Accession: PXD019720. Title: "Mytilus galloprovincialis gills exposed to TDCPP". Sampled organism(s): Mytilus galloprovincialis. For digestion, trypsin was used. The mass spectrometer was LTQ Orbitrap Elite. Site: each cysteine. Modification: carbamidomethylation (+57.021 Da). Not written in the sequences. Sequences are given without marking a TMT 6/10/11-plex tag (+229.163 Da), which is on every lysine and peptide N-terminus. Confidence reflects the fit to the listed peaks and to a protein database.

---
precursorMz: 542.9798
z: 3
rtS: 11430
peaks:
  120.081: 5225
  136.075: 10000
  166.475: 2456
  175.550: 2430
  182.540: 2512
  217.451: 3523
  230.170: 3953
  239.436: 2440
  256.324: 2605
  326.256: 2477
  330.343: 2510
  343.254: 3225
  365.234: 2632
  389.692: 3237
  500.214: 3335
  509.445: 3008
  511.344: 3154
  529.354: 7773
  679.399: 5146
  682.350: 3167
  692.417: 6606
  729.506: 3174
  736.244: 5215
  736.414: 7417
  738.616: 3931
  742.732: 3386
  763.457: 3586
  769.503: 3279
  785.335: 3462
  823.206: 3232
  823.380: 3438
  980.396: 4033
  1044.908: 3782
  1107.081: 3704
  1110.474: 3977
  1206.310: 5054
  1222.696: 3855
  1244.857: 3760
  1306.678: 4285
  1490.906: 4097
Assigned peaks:
ion	m/z
y5	679.399
y6	736.414
b1	343.254
b3	529.354
b4	692.417
b5	763.457
b3-H2O	511.344
imm(F)	120.081
imm(Y)	136.075
tag ion	230.170
Best match: IVSYAQGFMLLR (prob. 0.99)
Elemental formula: C73[13C]4H124N17[15N]O18S
Monoisotopic mass: 1625.9166 Da
Backbone bonds with an ion: 6 of 11
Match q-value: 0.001
Taxon: Mytilus galloprovincialis
Residues the ladder does not order: V2-S3, F8-R12